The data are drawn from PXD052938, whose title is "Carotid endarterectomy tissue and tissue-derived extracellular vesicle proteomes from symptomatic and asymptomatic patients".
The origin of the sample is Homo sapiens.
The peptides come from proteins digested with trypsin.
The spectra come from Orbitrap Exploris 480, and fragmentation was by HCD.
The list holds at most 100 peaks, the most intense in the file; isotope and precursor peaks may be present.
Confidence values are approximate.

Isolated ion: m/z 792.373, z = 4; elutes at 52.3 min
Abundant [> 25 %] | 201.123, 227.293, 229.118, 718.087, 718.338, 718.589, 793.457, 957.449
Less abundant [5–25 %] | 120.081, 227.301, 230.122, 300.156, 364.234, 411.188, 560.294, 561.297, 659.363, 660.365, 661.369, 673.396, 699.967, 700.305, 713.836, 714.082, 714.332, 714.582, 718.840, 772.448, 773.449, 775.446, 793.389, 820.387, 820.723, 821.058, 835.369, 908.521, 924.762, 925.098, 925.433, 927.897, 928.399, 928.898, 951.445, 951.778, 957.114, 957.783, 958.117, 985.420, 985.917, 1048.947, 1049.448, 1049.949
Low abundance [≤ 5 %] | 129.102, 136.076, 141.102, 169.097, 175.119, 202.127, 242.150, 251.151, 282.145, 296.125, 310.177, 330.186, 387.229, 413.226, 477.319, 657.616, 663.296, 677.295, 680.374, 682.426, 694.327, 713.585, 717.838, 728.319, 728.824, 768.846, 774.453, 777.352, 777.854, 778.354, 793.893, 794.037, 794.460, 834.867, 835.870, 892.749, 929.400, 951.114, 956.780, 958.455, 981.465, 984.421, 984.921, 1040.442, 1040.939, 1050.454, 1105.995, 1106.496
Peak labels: 175.119 (y1 +R), 413.226 (y3 +TH), 560.294 (y4 +F), 659.363 (y5 +V), 330.186 (y5^2), 772.448 (y6 +I), 229.118 (b2 +DL), 300.156 (b3 +A), 282.145 (b3-H2O), 201.123 (a2), 120.081 (imm(F)), 202.127 (a2+i), 230.122 (b2+i), 561.297 (y4+i)
Peptide: DLAPPSEPSESFQEHTVDGENQIVFTHR
Certainty: 0.90
Theoretical neutral mass: 3165.4639 Da; Cleavages seen: 7 of 27; From protein: Tenascin (TNC, P24821); Residues: 76-103; Species: Homo sapiens; Observed mass: 3165.463 Da; Residues the ladder does not order: D1-L2, P4-Q22, T26-H27